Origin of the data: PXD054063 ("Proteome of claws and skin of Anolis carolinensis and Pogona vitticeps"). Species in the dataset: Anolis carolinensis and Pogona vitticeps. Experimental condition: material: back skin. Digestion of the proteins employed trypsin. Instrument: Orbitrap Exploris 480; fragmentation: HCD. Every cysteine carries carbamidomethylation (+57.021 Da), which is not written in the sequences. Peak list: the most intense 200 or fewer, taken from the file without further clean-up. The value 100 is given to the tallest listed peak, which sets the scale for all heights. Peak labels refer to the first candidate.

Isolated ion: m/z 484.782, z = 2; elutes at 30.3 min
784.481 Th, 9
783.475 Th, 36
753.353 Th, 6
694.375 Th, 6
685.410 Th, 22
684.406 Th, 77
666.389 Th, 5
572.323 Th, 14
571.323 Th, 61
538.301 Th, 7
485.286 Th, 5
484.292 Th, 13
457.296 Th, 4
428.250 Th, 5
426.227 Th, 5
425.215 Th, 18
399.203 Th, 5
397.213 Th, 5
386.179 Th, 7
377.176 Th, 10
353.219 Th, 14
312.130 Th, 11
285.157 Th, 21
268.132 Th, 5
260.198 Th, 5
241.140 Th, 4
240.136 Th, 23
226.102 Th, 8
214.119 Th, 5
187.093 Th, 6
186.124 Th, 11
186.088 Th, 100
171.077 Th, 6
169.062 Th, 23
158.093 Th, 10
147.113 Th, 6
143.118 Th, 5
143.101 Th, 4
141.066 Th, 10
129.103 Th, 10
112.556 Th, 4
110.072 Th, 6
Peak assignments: 110.072 is H immonium | 129.103 is y1-H2O+ | 147.113 is y1+ | 158.093 is a2+ | 169.062 is b2-NH3+ | 186.088 is b2+ | 186.124 is internal-NV-CO | 187.093 is b2+ isotope | 214.119 is internal-NV | 260.198 is y2+ | 268.132 is b3-NH3+ | 285.157 is b3+ | 312.130 is internal-SSH | 425.215 is internal-LSSH | 571.323 is y5+ | 572.323 is y5+ isotope | 666.389 is y6-H2O+ | 684.406 is y6+ | 685.410 is y6+ isotope | 783.475 is y7+ | 784.481 is y7+ isotope
Proposed peptides:
* ANVLSSHLK, 99%
Modified residues: none
Formula: C42H73N13O13
Calculated monoisotopic mass: 967.5451 Da
Bonds covered: 5 of 8
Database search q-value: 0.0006
From protein: Nebulin isoform X1 (NEB, A0ABM5F1Q5)
Measured neutral mass: 967.549 Da